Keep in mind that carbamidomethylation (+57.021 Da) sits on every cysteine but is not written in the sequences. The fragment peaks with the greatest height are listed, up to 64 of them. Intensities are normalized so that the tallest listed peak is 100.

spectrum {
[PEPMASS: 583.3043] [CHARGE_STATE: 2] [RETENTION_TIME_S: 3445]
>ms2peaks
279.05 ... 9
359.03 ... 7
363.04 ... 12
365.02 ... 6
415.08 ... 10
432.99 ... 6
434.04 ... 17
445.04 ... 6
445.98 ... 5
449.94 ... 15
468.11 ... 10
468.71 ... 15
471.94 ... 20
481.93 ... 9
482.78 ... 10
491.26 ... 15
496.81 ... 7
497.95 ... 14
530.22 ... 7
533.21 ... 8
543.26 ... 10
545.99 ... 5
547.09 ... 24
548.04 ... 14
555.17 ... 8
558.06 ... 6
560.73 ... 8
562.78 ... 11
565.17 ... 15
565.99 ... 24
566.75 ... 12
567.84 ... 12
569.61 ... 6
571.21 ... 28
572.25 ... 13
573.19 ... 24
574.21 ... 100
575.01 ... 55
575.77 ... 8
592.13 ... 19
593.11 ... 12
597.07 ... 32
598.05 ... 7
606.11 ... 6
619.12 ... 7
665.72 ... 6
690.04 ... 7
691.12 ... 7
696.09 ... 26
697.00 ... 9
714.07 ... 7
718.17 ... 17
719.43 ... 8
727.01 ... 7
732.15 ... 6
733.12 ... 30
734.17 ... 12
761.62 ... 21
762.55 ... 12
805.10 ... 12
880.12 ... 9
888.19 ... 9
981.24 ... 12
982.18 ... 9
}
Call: IATFWIDSGR
ID confidence: confident
Modified residues: none
Precursor mass error: +1.1 ppm
Backbone bonds with an ion: 5 of 9
Observed mass: 1164.594 Da
Residues whose order the peaks leave open: I1-A2, D7-R10
Peak annotations: 434.04 y4, 547.09 y5, 733.12 y6, 880.12 y7, 981.24 y8, 491.26 y8^2, 432.99 b4, 619.12 b5, 732.15 b6, 530.22 y5-17, 415.08 b4-18, 574.21 precursor-18^2, 734.17 y6+i, 982.18 y8+i

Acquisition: Proteins were subjected to digestion with trypsin. Fragmentation was carried out by CID. Fragment tolerance: 0.5 m/z.